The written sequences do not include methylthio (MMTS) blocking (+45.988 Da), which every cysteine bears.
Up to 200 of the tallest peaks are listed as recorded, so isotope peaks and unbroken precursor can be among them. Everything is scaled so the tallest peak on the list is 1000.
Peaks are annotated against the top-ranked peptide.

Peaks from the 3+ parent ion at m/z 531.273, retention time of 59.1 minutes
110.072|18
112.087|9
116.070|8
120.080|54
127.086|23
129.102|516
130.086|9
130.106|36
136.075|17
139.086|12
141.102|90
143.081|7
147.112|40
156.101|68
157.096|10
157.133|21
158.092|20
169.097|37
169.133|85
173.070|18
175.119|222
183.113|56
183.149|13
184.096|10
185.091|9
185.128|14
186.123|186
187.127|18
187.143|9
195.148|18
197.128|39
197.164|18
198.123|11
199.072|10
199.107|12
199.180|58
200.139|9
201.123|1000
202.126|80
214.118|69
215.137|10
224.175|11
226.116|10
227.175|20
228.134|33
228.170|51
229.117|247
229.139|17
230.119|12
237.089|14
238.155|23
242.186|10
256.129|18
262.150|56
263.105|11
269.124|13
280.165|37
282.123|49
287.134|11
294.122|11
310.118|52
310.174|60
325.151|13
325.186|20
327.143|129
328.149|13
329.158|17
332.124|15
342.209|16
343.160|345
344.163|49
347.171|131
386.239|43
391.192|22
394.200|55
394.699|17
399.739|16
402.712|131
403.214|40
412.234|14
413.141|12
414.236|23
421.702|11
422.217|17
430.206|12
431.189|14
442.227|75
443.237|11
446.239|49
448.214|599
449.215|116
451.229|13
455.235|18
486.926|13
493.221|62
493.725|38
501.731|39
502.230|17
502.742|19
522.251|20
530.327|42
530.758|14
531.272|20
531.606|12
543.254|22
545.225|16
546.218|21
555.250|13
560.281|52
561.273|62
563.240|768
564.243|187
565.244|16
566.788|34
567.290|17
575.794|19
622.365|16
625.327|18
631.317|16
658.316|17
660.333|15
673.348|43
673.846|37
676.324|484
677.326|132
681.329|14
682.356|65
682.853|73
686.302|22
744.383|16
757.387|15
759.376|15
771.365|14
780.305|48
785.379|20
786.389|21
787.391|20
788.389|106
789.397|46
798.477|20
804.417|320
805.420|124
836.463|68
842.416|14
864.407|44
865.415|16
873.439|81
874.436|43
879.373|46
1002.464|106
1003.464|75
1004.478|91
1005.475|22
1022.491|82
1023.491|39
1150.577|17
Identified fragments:
175.119	y1 +R
391.192	y3 +SE
448.214	y4 +G
563.240	y5 +D
282.123	y5²⁺
676.324	y6 +I
804.417	y7 +K
402.712	y7²⁺
1022.491	y8 +W(diox)
1150.577	y9 +K
575.794	y9²⁺
625.327	y10²⁺ +V
682.356	y11²⁺ +N
455.235	y11³⁺
229.117	b2 +DI
343.160	b3 +N
442.227	b4 +V
788.389	b6 +KW(diox)
158.092	y1-NH3
287.134	y2-NH3
430.206	y4-H2O
431.189	y4-NH3
545.225	y5-H2O
546.218	y5-NH3
658.316	y6-H2O
394.200	y7-NH3²⁺
1004.478	y8-H2O
502.742	y8-H2O²⁺
566.788	y9-H2O²⁺
673.348	y11-H2O²⁺
325.151	b3-H2O
771.365	b6-NH3
201.123	a2
414.236	a4
531.272	precursor³⁺
186.123	internal-NV-CO
200.139	internal-IN-CO
214.118	internal-NV
228.134	internal-IN
228.170	internal-VK
242.186	internal-KI
347.171	internal-KW(diox)
446.239	internal-VKW(diox)
560.281	internal-NVKW(diox)
112.087	imm(R-NH3)
187.127	internal-NV-CO iso1
202.126	a2 iso1
230.119	b2 iso1
344.163	b3 iso1
394.699	y7-NH3²⁺ iso1
403.214	y7²⁺ iso1
449.215	y4 iso1
531.606	precursor³⁺ iso1
564.243	y5 iso1
565.244	y5 iso2
567.290	y9-H2O²⁺ iso1
673.846	y11-H2O²⁺ iso1
677.326	y6 iso1
682.853	y11²⁺ iso1
789.397	b6 iso1
805.420	y7 iso1
1005.475	y8-H2O iso1
1023.491	y8 iso1
Call: DINVKW(diox)KIDGSER
Reliability: highly likely
Could also be: -
Molecular formula: C68H110N20O24
Intensity explained: 68%
Bonds covered: 10 of 12
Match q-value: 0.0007
Precursor neutral mass: 1590.797 Da

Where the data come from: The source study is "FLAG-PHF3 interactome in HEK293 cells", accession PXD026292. This sample is of Homo sapiens origin. Sample details: strain: HEK293T; material: cells (anti-FLAG immunoprecipitate); treatment: empty vector control; time: 48 h after transfection; extract: glycine eluate, trypsin digest. The digesting enzyme was trypsin. Precursors were fragmented using HCD; instrument: Q Exactive.